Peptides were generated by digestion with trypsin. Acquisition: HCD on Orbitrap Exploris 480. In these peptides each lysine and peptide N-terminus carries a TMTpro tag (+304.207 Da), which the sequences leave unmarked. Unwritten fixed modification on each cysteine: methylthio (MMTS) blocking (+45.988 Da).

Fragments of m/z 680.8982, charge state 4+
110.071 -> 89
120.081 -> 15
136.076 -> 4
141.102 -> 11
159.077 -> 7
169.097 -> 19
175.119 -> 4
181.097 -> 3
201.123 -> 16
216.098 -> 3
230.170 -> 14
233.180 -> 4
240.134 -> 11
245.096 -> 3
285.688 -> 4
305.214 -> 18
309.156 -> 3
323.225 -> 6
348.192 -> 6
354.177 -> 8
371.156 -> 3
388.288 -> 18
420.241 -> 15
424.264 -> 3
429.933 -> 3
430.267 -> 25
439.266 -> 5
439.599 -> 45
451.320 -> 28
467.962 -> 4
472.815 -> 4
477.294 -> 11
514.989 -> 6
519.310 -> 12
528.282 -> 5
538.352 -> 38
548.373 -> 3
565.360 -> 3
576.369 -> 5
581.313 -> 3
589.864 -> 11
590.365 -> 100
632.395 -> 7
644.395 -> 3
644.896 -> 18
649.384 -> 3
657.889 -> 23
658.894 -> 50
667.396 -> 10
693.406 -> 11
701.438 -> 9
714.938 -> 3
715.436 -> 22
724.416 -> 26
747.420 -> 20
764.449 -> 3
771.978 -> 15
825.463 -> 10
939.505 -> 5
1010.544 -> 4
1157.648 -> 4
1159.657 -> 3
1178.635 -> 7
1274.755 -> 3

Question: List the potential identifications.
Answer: DVLDKHLIPAANTGESK
Posterior probability: 99%

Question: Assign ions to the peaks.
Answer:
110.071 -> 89 imm H
120.081 -> 15 ?
136.076 -> 4 ?
141.102 -> 11 int(PA-28)
159.077 -> 7 int(TG)
169.097 -> 19 int(PA)
175.119 -> 4 ?
181.097 -> 3 ?
201.123 -> 16 ?
216.098 -> 3 int(NT)
230.170 -> 14 ?
233.180 -> 4 ?
240.134 -> 11 int(PAA)
245.096 -> 3 ?
285.688 -> 4 ?
305.214 -> 18 whole tag
309.156 -> 3 ?
323.225 -> 6 ?
348.192 -> 6 ?
354.177 -> 8 int(PAAN)
371.156 -> 3 ?
388.288 -> 18 ?
420.241 -> 15 b1
424.264 -> 3 ?
429.933 -> 3 ?
430.267 -> 25 ?
439.266 -> 5 ?
439.599 -> 45 b6^3+
451.320 -> 28 y1
467.962 -> 4 ?
472.815 -> 4 ?
477.294 -> 11 b7^3+
514.989 -> 6 b8^3+
519.310 -> 12 b2
528.282 -> 5 ?
538.352 -> 38 y2
548.373 -> 3 ?
565.360 -> 3 ?
576.369 -> 5 ?
581.313 -> 3 y9-17^2+
589.864 -> 11 ?
590.365 -> 100 b5^2+
632.395 -> 7 b3
644.395 -> 3 ?
644.896 -> 18 ?
649.384 -> 3 y3-18
657.889 -> 23 ?
658.894 -> 50 b6^2+
667.396 -> 10 y3
693.406 -> 11 ?
701.438 -> 9 ?
714.938 -> 3 ?
715.436 -> 22 b7^2+
724.416 -> 26 y4
747.420 -> 20 b4
764.449 -> 3 ?
771.978 -> 15 b8^2+
825.463 -> 10 y5
939.505 -> 5 y6
1010.544 -> 4 y7
1157.648 -> 4 ?
1159.657 -> 3 ?
1178.635 -> 7 y9
1274.755 -> 3 ?

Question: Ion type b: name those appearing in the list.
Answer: b1, b2, b3, b4, b5, b6, b7 and b8.

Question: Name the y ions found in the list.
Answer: y1, y2, y3, y4, y5, y6, y7 and y9.

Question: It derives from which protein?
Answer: 14-3-3 protein epsilon (YWHAE, P62258), residues 102 to 118.

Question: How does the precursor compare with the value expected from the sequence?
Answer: Using the theoretical m/z of 680.8995, one obtains an error of -2.0 ppm.